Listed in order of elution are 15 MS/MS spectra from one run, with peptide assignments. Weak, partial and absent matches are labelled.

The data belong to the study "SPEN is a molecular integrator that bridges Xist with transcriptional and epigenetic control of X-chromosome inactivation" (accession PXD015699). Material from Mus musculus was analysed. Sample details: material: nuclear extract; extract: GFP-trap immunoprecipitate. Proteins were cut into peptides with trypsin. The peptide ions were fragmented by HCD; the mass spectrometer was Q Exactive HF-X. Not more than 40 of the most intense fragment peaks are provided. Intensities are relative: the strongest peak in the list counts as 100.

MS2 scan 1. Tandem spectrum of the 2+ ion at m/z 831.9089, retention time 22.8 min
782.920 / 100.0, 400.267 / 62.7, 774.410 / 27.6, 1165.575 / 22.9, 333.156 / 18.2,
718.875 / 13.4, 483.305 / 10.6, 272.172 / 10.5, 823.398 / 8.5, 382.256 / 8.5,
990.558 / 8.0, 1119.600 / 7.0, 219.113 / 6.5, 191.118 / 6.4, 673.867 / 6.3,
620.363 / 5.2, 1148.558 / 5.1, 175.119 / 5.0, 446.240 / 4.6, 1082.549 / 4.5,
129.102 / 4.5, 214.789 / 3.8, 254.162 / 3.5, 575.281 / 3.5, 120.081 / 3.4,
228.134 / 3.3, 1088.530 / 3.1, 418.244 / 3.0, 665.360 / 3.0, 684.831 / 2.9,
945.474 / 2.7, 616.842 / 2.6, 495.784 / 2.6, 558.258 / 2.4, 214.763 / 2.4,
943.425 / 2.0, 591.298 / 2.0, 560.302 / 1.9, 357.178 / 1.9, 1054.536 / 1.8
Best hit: AFNLEKQNHT(+79.97)PRK
Certainty: 0.75
Could also be: another sequence or form 0.25
Matched peaks:
400.267,y3
1088.530,y8
219.113,b2
333.156,b3
446.240,b4
575.281,b5
945.474,b8
1082.549,b9
129.102,y1-18
382.256,y3-18
483.305,y4-98
620.363,y5-98
943.425,y7-17
990.558,y8-98
495.784,y8-98^2+
1119.600,y9-98
560.302,y9-98^2+
616.842,y10-98^2+
673.867,y11-98^2+
558.258,b5-17
1165.575,b10-98
191.118,a2
418.244,a4
1054.536,a9
782.920,precursor-98^2+
823.398,precursor-17^2+
228.134,internal NL
254.162,internal PR
357.178,internal NLE
120.081,Imm-F

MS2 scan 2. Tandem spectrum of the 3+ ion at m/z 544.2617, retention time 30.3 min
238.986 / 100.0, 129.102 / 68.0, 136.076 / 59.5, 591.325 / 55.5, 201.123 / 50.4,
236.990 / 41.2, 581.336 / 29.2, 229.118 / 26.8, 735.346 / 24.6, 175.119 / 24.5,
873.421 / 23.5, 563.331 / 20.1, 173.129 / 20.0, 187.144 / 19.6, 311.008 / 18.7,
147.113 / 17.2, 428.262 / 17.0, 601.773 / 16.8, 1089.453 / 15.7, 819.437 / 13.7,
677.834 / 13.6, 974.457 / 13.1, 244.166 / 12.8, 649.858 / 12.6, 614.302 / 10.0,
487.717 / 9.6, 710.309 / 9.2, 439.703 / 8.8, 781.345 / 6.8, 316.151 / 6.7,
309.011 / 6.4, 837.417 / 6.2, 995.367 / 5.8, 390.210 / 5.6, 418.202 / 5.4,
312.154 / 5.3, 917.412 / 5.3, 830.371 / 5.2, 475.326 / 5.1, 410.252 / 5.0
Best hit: VESLLN(+0.98)GSSESHQSR
Certainty: 0.90
Formula: C65H107N21O28; Error: +2.3 ppm; Order taken from the database: V1-E2, S9-E10, S11-H12, Q13-S14
Matched peaks:
175.119,y1
390.210,y3
614.302,y5
830.371,y7
917.412,y8
487.717,y9^2+
1089.453,y10
601.773,y11^2+
229.118,b2
316.151,b3
201.123,a2

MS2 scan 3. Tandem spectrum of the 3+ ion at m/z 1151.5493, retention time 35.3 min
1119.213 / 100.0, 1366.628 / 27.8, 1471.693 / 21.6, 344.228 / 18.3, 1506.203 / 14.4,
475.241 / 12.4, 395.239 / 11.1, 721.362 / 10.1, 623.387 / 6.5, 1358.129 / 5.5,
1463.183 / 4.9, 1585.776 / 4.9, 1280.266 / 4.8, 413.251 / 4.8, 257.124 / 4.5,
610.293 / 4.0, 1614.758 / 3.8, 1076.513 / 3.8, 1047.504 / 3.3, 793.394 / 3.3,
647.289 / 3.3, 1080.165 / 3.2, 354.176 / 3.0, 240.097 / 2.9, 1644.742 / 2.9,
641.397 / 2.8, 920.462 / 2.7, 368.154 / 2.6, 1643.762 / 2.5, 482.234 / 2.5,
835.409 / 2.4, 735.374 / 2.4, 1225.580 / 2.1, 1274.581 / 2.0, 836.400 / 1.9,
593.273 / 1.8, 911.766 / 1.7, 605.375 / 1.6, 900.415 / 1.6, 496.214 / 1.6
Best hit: KSKS(+79.97)PIPGQSYLGTERPSSVSSVHSEGDYHR
Certainty: 0.85
Could also be: another sequence or form 0.15
Formula: C144H227N44O53P; Error: +3.0 ppm; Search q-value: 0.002; Protein match: Nuclear receptor corepressor 1 (Ncor1, Q60974); Order taken from the database: K1-K3, P5-I6, P7-Q9, S10-E15, P17-E26, G27-D28, Y29-R31
Matched peaks:
475.241,y3
647.289,y5
1643.762,y15
900.415,y16^2+
1225.580,y22^2+
1366.628,y25^2+
1471.693,y27^2+
344.228,b3
721.362,b6
1358.129,y25-17^2+
1463.183,y27-17^2+
1506.203,y28-98^2+
413.251,b4-98
623.387,b6-98

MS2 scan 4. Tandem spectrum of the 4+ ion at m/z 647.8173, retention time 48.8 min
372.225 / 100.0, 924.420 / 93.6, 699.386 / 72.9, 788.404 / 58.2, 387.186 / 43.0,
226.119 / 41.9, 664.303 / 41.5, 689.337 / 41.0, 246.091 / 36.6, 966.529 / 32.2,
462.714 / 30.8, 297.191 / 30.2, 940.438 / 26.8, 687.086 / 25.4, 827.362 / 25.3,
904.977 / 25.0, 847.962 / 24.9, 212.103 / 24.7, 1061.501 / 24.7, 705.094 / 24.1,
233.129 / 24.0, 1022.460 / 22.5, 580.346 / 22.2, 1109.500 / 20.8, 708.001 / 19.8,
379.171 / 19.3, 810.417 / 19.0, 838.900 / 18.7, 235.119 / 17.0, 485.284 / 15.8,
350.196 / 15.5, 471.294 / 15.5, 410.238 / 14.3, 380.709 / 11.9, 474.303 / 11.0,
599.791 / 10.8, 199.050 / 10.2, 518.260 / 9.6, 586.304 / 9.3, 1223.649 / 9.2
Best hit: AAGPGLGSVAMGPR(+14.02)QHYPYGGPYDR
Certainty: 0.35
Could also be: another sequence or form 0.65
Matched peaks:
664.303,y6
827.362,y7
924.420,y8
462.714,y8^2+
838.900,y14^2+
1061.501,y19^2+
708.001,y19^3+
212.103,internal GPG
226.119,internal AGP

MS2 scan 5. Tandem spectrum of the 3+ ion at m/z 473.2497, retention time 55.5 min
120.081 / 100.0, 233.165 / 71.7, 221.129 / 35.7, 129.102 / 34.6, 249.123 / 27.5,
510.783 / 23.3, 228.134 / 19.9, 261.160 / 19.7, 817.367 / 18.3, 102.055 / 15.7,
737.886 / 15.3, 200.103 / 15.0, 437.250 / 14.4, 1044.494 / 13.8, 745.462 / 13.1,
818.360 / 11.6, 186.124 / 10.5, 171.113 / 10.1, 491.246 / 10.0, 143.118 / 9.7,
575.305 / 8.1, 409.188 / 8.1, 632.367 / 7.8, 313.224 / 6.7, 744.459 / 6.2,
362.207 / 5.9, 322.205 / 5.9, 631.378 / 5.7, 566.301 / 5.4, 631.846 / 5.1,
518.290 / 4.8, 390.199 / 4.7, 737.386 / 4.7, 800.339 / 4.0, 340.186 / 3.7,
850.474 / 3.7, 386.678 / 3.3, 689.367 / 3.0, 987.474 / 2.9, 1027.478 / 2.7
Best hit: LFIGGLNTE(-18.01)TNEK
Certainty: 0.50
Could also be: LFIGGLNT(-18.01)ETNEK 0.35
Matched peaks (first sequence):
390.199,y3
491.246,y4
817.367,y7
409.188,y7^2+
987.474,y9
1044.494,y10
261.160,b2
129.102,y1-18
800.339,y7-17
1027.478,y10-17
233.165,a2
143.118,internal IG-28
171.113,internal IG
228.134,internal LN
102.055,Imm-E
120.081,Imm-F

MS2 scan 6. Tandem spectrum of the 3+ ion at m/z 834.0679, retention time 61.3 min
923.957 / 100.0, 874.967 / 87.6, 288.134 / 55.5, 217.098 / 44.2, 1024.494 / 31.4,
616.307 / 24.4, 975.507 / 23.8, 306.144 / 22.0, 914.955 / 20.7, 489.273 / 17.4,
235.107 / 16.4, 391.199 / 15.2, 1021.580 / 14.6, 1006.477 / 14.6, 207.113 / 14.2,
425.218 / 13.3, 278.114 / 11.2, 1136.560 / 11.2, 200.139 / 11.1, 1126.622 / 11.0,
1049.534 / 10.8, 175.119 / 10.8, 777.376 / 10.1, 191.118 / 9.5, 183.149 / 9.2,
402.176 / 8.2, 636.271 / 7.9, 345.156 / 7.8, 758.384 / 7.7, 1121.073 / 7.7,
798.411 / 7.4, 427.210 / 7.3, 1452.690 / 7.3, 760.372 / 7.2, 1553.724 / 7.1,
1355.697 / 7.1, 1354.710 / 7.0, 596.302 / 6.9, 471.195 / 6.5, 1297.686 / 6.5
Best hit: FSAFGGSPPVTGPGSASALRS(+79.97)PTSGK
Certainty: 0.60
Could also be: FSAFGGSPPVTGPGSAS(+79.97)ALRSPTSGK 0.15; FSAFGGSPPVTGPGS(+79.97)ASALRSPTSGK 0.10; another sequence or form 0.15
Matched peaks (first sequence):
489.273,y5
1452.690,y15
1553.724,y16
777.376,y16^2+
923.957,y19^2+
1024.494,y22^2+
235.107,b2
306.144,b3
1006.477,b21^2+
1136.560,y11-18
1297.686,y14-98
1354.710,y15-98
874.967,y19-98^2+
914.955,y19-18^2+
975.507,y22-98^2+
217.098,b2-18
288.134,b3-18
636.271,b7-18
207.113,a2

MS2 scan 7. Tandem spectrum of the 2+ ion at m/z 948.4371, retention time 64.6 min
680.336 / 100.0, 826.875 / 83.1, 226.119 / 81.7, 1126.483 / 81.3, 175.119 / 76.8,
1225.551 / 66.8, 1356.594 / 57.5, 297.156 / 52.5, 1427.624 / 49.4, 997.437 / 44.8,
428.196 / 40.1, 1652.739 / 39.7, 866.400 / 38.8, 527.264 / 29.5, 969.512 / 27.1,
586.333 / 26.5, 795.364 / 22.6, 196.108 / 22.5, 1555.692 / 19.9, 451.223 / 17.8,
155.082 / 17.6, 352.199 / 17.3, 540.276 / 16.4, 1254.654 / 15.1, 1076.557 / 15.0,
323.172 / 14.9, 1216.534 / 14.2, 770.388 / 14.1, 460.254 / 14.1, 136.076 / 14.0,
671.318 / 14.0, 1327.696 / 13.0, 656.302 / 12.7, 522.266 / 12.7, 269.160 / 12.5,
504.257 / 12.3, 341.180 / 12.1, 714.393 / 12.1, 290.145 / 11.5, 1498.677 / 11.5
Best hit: (+27.99)-SKPGAAMVEMADGYAVDR
Certainty: 0.90
Formula: C79H126N22O28S2; Error: +2.3 ppm; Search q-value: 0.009; Protein match: Heterogeneous nuclear ribonucleoprotein L (Hnrnpl, Q8R081); Order taken from the database: S1-K2, G13-Y14, A15-V16
Matched peaks:
175.119,y1
290.145,y2
460.254,y4
680.336,y6
795.364,y7
866.400,y8
997.437,y9
1126.483,y10
1225.551,y11
1356.594,y12
1427.624,y13
1498.677,y14
1555.692,y15
1652.739,y16
826.875,y16^2+
341.180,b3
540.276,b6
671.318,b7
770.388,b8
1216.534,b12
226.119,b2-18
323.172,b3-18
522.266,b6-18
155.082,internal PG
297.156,internal PGAA
428.196,internal PGAAM
527.264,internal PGAAMV
136.076,Imm-Y

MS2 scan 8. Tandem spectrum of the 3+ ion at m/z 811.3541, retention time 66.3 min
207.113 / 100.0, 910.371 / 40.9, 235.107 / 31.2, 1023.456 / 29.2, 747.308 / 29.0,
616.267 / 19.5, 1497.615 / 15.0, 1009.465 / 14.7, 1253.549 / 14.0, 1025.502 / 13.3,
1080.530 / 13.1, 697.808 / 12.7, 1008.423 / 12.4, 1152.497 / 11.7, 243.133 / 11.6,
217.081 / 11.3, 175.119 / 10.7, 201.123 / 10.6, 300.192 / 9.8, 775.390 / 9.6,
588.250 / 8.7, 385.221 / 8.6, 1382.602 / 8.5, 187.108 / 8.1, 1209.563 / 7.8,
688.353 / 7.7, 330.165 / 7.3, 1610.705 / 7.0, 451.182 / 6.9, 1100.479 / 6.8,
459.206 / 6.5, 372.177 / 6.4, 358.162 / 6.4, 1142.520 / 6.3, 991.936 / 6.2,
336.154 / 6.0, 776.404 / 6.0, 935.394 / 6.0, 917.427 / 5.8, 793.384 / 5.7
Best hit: no peptide assigned

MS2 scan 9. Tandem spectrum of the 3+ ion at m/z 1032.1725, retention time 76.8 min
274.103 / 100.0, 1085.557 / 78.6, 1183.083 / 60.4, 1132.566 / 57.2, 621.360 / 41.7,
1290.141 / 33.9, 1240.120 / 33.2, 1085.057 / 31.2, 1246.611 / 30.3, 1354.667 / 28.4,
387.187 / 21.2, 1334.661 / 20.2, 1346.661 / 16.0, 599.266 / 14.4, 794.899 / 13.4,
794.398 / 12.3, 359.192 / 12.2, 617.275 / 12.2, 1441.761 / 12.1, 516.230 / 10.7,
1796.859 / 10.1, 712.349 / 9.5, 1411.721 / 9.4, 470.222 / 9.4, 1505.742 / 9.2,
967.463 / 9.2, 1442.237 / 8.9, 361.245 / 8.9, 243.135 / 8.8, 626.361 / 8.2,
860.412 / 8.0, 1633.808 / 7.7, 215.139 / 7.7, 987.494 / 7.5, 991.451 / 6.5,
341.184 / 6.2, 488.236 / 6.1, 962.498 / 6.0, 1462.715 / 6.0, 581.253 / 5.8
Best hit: SDALETLGFLNHYQMKNPN(-17.03)GPYPYTLK
Certainty: 0.70
Could also be: another sequence or form 0.30
Matched peaks:
361.245,y3
621.360,y5
1132.566,y10
1246.611,y11
1505.742,y13
1633.808,y14
1796.859,y15
967.463,y16^2+
1183.083,y20^2+
1290.141,y22^2+
1354.667,y23^2+
274.103,b3
387.187,b4
516.230,b5
617.275,b6
599.266,b6-18
712.349,b7-18
359.192,a4
488.236,a5
215.139,internal TL
243.135,internal LE

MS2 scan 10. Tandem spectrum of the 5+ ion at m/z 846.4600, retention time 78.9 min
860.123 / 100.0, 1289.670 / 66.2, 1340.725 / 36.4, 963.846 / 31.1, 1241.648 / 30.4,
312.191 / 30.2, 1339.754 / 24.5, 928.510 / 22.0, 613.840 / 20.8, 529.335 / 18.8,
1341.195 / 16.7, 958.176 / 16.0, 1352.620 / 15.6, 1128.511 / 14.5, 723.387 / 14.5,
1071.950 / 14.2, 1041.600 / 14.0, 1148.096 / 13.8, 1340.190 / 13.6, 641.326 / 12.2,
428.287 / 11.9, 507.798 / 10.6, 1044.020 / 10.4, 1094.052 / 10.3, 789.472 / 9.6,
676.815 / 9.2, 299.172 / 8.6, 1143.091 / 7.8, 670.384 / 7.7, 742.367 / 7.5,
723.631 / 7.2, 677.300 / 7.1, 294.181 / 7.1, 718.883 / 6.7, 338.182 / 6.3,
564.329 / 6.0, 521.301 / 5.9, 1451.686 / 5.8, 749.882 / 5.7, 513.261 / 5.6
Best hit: ILTVTPSSQ(+0.98)LQGLPLTPPVVVTHGVQIVHSSGELFQEYR
Certainty: 0.70
Could also be: ILTVTPSSQLQ(+0.98)GLPLTPPVVVTHGVQIVHSSGELFQEYR 0.05; another sequence or form 0.25
Matched peaks (first sequence):
338.182,y2
742.367,y5
1128.511,y9
1352.620,y11
676.815,y11^2+
1451.686,y12
1044.020,y18^2+
1143.091,y20^2+
1289.670,y23^2+
860.123,y23^3+
1340.190,y24^2+
963.846,y26^3+
928.510,b9
1041.600,b10
1339.754,b13
294.181,internal PPV
299.172,internal LQG
312.191,internal PLT

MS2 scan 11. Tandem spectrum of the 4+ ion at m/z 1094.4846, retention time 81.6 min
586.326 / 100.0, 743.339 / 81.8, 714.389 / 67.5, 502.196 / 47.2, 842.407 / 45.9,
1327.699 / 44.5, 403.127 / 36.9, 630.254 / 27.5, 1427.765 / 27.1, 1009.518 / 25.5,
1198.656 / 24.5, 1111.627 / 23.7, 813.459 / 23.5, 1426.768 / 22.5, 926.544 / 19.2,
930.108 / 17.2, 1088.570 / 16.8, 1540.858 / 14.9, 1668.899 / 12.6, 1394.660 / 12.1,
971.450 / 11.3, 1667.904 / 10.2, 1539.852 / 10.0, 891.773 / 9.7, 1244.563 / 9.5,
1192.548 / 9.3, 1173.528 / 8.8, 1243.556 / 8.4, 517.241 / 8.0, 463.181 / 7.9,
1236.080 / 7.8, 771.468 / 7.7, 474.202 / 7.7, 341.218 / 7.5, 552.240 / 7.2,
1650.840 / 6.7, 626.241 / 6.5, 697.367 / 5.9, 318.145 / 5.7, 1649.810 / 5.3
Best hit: DSPYYQGFESYYSPGYAQSS(+79.97)PGTLTSSSQAGMEGQPLKTK
Certainty: 0.30
Could also be: DSPYYQGFESYYSPGYAQS(+79.97)SPGTLTSSSQAGMEGQPLKTK 0.10; DSPYYQGFESYYSPGY(+79.97)AQSSPGTLTSSSQAGMEGQPLKTK 0.05; DSPYYQGFESYYS(+79.97)PGYAQSSPGTLTSSSQAGMEGQPLKTK 0.05; another sequence or form 0.50
Matched peaks (first sequence):
771.468,y7
1088.570,y10
1649.810,y16
1009.518,y20^2+
1236.080,y24^2+
1394.660,y27^2+
930.108,y27^3+
463.181,b4
626.241,b5

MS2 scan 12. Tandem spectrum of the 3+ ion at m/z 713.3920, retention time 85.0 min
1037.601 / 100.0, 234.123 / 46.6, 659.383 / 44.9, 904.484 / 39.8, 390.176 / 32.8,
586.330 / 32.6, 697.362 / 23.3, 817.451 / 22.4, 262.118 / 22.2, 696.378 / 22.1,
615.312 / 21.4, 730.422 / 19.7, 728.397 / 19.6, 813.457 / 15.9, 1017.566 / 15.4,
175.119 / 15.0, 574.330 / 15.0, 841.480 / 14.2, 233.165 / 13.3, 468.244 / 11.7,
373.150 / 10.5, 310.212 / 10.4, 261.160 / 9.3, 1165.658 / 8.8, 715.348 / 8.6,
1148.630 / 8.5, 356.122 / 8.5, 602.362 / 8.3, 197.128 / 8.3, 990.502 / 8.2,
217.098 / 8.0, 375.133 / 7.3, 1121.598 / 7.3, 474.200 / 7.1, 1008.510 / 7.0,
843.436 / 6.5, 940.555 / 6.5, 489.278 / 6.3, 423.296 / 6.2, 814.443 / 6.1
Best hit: FLTAVQGGSFILSSAGSQLVR
Certainty: 0.40
Could also be: another sequence or form 0.60
Matched peaks:
175.119,y1
602.362,y5
659.383,y6
730.422,y7
817.451,y8
904.484,y9
1017.566,y10
261.160,b2
1008.510,b10
1121.598,b11
843.436,b9-18
990.502,b10-18
233.165,a2

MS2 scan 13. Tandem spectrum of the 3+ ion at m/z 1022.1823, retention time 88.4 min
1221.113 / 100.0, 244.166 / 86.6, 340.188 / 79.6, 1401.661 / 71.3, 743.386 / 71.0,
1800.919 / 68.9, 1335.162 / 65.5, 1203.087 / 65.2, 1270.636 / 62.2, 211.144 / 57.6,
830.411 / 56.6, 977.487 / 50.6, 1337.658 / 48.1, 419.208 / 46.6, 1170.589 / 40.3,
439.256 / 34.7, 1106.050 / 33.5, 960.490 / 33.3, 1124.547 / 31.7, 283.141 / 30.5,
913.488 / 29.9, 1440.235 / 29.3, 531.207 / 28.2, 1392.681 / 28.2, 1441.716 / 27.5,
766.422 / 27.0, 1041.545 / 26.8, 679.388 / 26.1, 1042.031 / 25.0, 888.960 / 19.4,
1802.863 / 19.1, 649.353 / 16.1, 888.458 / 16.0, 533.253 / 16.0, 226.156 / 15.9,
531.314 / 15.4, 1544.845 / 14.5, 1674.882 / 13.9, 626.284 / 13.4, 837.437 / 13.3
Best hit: NAPLEVTEENFFEICDELGVKRPTSVK
Certainty: 0.90
Formula: C135H214N34O45S; Error: +0.9 ppm; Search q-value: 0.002; Protein match: Heterogeneous nuclear ribonucleoprotein L (Hnrnpl, Q8R081); Order taken from the database: N1-A2, N10-F12, I14-R22, P23-K27
Matched peaks:
531.314,y5
1544.845,y14
837.437,y15^2+
1041.545,y18^2+
1106.050,y19^2+
1170.589,y20^2+
1221.113,y21^2+
1270.636,y22^2+
1335.162,y23^2+
1440.235,y25^2+
960.490,y25^3+
283.141,b3
1401.661,b25-17^2+
340.188,internal PLE
439.256,internal PLEV

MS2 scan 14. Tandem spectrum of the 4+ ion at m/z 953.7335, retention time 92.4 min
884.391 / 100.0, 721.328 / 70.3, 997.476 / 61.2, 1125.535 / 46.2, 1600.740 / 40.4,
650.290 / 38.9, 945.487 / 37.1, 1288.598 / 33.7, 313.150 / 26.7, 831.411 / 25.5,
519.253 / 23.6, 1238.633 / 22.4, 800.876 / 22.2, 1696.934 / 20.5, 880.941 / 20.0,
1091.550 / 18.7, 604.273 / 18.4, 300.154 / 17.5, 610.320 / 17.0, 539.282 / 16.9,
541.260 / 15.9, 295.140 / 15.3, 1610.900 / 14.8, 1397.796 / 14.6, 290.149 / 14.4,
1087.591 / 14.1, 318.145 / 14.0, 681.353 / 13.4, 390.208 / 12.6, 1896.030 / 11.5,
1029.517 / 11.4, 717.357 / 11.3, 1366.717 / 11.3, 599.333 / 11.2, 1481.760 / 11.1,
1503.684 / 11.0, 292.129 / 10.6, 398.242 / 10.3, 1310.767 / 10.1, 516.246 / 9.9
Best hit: ALDPAAAAYLLQR(+14.02)QLSPTPGYPSQYQLYAMENTR
Certainty: 0.35
Could also be: another sequence or form 0.65
Matched peaks:
390.208,y3
519.253,y4
650.290,y5
721.328,y6
884.391,y7
997.476,y8
1125.535,y9
1288.598,y10
1503.684,y12
1600.740,y13
800.876,y13^2+
300.154,b3
539.282,b6
610.320,b7
681.353,b8
1696.934,b16
292.129,internal QY
295.140,internal PSQ-18
313.150,internal PSQ
318.145,internal PGY
516.246,internal PTPGY
604.273,internal PSQYQ
717.357,internal PSQYQL

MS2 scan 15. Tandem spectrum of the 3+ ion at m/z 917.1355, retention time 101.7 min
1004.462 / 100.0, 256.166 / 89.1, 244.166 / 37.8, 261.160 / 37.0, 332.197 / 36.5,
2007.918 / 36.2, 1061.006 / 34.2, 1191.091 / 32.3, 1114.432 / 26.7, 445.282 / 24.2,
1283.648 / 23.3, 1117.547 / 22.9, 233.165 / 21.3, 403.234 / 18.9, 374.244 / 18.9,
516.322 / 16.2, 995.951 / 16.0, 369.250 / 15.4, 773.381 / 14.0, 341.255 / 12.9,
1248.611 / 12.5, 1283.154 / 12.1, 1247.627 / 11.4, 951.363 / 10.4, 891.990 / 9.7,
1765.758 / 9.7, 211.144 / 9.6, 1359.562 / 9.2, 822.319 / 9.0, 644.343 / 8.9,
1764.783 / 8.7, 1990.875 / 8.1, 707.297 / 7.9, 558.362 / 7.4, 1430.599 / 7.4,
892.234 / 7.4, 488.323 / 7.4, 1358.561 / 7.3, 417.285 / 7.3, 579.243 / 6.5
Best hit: AIALFLLPACTFPPPHLE(-18.01)DNM(+15.99)LCPK
Certainty: 0.15
Could also be: AIALFLLPACTFPPPHLED(-18.01)NM(+15.99)LCPK 0.10; AIALFLLPACT(-18.01)FPPPHLEDNM(+15.99)LCPK 0.10; another sequence or form 0.65
Matched peaks (first sequence):
244.166,y2
2007.918,y18
1004.462,y18^2+
1061.006,y19^2+
1117.547,y20^2+
1191.091,y21^2+
1247.627,y22^2+
1283.154,y23^2+
256.166,b3
369.250,b4
516.322,b5
1990.875,y18-17
995.951,y18-17^2+
341.255,a4
488.323,a5
211.144,internal LP
233.165,internal LF-28
261.160,internal LF
332.197,internal ALF
374.244,internal LFL
445.282,internal IALF
1283.648,y23^2+ M+1